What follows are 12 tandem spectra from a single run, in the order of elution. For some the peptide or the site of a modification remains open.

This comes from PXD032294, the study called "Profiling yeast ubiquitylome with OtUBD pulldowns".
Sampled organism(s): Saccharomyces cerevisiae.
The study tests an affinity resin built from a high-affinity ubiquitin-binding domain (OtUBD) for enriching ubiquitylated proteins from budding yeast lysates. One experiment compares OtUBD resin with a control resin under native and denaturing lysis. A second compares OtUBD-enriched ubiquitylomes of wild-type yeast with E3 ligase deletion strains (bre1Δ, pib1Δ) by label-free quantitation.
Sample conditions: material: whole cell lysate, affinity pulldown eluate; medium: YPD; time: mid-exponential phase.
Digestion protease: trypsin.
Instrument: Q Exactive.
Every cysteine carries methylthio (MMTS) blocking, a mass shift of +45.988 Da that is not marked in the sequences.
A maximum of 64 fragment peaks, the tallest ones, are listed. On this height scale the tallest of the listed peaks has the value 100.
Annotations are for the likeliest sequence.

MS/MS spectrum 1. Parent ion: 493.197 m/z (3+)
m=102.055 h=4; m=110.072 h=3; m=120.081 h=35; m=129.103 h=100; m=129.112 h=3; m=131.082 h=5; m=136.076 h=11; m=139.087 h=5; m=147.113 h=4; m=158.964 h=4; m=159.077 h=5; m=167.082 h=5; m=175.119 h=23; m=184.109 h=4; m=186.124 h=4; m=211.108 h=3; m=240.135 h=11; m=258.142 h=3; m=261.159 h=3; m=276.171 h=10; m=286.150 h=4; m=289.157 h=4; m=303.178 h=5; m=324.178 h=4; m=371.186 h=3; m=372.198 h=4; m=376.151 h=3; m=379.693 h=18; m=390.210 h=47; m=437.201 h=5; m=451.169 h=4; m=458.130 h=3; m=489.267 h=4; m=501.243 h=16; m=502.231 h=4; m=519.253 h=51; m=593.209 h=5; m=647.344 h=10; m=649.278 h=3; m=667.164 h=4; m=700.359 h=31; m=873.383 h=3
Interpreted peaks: no assignments
Candidates: not identified

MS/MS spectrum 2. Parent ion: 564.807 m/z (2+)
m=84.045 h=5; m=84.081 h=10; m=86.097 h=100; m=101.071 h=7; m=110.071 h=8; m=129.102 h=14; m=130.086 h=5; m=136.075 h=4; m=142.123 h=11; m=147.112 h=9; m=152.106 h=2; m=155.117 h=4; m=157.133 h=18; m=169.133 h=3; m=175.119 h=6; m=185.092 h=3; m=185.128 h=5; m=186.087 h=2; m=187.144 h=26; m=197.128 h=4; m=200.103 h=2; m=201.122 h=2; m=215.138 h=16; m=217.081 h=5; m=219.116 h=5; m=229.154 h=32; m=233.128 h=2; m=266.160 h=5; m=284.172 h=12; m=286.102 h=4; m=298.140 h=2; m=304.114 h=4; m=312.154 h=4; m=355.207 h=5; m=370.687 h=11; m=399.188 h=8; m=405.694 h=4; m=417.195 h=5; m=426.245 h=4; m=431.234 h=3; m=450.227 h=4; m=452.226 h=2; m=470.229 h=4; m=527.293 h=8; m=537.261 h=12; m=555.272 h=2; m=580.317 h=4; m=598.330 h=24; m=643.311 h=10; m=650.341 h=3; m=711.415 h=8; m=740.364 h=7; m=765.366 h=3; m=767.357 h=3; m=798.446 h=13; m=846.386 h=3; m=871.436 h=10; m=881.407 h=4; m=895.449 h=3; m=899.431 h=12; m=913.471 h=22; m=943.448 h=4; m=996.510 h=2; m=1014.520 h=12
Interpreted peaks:
147.112,y1 +K
284.172,y2 +H
355.207,y3 +A
426.245,y4 +A
527.293,y5 +T
598.330,y6 +A
711.415,y7 +I
798.446,y8 +S
913.471,y9 +D
1014.520,y10 +T
215.138,b2 +IT
417.195,b4 +DS
129.102,y1-H2O
130.086,y1-NH3
266.160,y2-H2O
580.317,y6-H2O
996.510,y10-H2O
197.128,b2-H2O
312.154,b3-H2O
399.188,b4-H2O
187.144,a2
157.133,IA-CO internal
185.128,IA internal
201.122,SI internal
217.081,TD internal
286.102,TDS-H2O internal
304.114,TDS internal
84.081,imm(K-NH3)
86.097,imm(L/I)
110.071,imm(H)
Candidates:
1. ITDSIATAAHK with an M+1 precursor, highly likely
Calculated monoisotopic mass: 1126.5982 Da
Residues the ladder does not order: none

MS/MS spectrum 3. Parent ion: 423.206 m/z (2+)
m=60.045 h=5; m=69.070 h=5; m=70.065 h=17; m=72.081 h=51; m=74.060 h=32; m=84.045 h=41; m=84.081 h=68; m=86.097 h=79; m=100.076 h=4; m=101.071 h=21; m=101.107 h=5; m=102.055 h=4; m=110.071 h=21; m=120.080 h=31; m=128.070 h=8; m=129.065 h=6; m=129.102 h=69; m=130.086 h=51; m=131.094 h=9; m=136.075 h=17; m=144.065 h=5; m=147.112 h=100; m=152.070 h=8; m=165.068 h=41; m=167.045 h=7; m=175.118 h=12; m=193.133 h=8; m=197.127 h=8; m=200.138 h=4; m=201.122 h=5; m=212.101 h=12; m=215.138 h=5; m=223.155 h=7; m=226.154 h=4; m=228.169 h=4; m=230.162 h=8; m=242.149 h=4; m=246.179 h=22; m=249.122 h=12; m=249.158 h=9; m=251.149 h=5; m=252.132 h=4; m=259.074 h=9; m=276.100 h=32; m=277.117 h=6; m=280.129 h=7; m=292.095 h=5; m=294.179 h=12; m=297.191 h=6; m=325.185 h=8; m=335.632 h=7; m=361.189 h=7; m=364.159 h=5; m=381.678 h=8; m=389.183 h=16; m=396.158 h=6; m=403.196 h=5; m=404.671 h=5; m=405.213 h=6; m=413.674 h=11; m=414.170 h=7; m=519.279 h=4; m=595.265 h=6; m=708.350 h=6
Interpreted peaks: no assignments
Candidates: none found

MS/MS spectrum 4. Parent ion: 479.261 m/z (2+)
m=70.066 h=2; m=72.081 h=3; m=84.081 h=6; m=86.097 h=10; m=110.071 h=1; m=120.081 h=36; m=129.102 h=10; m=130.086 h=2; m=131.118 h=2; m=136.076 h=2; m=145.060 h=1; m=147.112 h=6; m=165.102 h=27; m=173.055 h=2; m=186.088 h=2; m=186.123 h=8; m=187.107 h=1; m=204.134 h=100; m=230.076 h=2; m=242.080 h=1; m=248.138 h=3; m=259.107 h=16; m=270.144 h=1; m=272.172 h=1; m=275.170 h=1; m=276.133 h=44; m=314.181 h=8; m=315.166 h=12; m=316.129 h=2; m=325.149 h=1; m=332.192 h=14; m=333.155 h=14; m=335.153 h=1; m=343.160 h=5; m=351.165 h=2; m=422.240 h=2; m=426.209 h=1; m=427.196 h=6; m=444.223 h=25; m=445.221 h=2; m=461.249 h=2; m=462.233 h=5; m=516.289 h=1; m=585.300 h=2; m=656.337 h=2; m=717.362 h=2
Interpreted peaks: no assignments
Candidates: no reliable match

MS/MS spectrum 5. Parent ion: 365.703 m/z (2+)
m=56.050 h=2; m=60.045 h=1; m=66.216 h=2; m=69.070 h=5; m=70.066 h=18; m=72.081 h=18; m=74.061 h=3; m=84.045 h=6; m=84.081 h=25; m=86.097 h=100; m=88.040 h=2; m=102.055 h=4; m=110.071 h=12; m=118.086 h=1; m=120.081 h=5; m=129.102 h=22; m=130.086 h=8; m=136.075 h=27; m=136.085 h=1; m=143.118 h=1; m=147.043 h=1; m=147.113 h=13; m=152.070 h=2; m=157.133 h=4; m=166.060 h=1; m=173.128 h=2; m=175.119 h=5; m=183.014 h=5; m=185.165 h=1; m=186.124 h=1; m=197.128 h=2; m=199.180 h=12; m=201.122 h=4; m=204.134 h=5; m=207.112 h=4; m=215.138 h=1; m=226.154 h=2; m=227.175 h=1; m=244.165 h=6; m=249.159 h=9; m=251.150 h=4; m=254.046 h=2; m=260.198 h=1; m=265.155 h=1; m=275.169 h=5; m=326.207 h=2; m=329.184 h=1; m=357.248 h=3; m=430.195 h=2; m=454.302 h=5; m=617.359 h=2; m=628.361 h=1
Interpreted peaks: no assignments
Candidates: unassigned

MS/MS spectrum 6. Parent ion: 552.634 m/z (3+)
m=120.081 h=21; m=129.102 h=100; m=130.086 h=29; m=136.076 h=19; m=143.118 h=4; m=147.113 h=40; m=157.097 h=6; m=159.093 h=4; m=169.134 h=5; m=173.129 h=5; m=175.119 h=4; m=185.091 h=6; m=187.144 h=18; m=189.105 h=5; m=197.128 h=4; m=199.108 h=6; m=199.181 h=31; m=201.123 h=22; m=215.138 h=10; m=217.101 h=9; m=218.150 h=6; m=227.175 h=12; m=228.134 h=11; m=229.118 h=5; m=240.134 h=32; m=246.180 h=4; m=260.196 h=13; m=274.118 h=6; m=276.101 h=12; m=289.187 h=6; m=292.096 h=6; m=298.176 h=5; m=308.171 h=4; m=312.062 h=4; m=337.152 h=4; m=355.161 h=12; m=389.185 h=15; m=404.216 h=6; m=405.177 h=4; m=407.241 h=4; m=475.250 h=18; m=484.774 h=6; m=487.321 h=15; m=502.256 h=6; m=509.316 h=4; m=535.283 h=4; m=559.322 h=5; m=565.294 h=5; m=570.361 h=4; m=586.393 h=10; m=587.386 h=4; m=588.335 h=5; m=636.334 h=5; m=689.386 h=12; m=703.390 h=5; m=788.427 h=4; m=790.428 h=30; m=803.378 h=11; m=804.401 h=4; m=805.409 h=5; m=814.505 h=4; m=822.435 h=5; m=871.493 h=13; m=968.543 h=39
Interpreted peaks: no assignments
Candidates: not identified

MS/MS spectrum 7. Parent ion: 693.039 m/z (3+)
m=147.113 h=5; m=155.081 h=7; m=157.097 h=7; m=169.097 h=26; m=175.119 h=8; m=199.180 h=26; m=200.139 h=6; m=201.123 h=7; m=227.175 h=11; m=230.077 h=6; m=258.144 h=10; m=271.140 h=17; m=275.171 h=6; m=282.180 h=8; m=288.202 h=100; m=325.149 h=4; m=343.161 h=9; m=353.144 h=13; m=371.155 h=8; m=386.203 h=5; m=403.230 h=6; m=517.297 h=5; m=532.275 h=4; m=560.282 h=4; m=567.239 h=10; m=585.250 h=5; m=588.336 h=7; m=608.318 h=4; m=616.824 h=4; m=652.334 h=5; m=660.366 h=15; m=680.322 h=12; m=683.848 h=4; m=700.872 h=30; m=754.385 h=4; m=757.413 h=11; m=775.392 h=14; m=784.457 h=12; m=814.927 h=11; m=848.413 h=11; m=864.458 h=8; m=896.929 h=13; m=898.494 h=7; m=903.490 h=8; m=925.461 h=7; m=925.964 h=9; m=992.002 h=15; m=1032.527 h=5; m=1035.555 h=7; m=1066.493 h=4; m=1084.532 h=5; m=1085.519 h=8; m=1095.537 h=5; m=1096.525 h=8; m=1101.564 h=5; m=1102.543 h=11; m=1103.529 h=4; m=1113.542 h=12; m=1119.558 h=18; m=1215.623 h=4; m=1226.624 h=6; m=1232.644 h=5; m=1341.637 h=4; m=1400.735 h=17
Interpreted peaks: no assignments
Candidates: no peptide assigned
Some peaks fit a peptide that may have been co-isolated: ILNDIETLEHNPVALEQK, charge 3, m/z 692.70; its peaks: y1 147.113, b2 227.175, y2 275.171, y4 517.297, y5 588.336, y7 784.457, y8 898.494, y9 1035.555

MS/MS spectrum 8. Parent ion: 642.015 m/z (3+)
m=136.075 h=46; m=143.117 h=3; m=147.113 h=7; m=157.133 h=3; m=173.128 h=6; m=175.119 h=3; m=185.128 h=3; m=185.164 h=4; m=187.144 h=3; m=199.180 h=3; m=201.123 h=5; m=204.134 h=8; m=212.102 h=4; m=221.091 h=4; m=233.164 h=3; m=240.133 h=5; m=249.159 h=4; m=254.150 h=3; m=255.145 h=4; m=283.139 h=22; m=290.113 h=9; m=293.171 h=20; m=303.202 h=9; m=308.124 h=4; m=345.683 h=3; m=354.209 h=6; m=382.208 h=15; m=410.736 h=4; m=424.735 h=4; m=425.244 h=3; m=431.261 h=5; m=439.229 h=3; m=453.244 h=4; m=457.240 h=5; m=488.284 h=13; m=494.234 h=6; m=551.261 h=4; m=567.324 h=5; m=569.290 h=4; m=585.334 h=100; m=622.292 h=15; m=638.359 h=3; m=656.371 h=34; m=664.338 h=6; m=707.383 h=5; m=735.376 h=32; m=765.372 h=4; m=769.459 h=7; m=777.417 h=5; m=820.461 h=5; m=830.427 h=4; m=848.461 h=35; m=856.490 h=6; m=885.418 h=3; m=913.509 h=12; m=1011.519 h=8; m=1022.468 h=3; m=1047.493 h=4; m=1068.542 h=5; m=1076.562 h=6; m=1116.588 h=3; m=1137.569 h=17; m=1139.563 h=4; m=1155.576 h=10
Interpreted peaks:
147.113,y1 +K
1068.542,y9
1155.576,y10 +S
185.128,b2 +IA
769.459,b7
856.490,b8 +S
1137.569,y10-H2O
569.290,y10-H2O++
254.150,b3-H2O
830.427,b15-NH3++
157.133,a2
136.075,imm(Y)
Candidates:
1. IASRIIDSFAYSSKHTK, about even

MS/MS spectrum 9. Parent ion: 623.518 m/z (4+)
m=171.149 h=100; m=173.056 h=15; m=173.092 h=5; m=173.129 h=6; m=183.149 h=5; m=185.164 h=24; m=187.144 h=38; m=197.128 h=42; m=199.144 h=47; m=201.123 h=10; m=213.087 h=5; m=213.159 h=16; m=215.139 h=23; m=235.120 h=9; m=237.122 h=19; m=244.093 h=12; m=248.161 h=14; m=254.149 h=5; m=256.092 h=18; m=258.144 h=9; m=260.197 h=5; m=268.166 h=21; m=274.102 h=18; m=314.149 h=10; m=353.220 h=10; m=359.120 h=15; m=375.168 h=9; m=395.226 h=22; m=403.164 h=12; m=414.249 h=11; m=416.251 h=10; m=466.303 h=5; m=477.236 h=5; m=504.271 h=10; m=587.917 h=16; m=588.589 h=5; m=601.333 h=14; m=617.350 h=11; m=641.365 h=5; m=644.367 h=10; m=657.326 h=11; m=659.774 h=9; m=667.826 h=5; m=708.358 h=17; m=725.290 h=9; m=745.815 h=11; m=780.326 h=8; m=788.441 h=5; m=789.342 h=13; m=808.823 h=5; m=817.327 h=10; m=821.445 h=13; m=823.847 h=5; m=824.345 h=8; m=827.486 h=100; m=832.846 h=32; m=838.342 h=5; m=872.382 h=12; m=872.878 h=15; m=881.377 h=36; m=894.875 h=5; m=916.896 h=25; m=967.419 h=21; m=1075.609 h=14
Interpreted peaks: no assignments
Candidates: no peptide assigned

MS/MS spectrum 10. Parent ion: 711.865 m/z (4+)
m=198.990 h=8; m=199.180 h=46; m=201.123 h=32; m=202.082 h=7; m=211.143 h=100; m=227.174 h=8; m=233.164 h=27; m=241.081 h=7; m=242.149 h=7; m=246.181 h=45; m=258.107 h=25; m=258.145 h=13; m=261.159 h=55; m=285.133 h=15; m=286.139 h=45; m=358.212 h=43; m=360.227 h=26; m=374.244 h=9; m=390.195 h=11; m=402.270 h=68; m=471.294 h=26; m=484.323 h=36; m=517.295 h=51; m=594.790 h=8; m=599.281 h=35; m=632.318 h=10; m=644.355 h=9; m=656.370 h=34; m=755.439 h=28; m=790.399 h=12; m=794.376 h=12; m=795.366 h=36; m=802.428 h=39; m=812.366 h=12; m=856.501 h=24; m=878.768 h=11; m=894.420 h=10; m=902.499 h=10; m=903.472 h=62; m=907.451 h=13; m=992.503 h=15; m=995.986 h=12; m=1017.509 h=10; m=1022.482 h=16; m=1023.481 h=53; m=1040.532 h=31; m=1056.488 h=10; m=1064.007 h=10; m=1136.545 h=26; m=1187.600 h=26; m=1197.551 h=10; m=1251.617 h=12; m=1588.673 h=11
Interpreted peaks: no assignments
Candidates: no confident match

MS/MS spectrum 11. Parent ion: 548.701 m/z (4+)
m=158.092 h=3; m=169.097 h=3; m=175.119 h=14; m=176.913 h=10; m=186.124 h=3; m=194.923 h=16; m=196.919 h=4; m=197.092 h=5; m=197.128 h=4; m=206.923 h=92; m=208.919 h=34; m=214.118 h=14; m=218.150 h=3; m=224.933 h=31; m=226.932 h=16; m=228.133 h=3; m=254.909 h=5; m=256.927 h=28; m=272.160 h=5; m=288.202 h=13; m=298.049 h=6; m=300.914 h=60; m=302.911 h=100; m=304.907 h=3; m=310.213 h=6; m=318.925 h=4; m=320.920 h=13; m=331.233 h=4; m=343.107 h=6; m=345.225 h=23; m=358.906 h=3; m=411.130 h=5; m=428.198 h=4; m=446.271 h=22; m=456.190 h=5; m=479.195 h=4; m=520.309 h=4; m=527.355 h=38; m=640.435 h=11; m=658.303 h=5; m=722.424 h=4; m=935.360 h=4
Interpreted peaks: no assignments
Candidates: no confident match

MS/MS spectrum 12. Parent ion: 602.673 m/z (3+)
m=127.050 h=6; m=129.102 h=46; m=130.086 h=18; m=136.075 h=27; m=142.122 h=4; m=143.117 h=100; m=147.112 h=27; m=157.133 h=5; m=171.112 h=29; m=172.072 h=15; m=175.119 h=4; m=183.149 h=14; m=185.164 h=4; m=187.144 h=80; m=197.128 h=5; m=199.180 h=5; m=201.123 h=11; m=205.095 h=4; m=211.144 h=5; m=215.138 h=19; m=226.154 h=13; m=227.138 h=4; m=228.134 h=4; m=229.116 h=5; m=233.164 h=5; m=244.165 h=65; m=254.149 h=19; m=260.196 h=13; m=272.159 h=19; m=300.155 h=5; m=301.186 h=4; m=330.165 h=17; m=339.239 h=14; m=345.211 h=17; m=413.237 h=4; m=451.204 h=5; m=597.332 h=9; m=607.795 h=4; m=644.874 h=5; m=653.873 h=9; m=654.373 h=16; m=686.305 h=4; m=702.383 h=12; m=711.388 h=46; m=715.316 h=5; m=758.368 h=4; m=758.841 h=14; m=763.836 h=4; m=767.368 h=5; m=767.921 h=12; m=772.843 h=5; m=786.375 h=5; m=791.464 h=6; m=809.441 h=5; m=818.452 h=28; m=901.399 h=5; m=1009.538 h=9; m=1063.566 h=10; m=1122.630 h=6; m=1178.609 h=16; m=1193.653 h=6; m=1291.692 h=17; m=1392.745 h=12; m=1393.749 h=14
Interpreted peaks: no assignments
Candidates: unidentified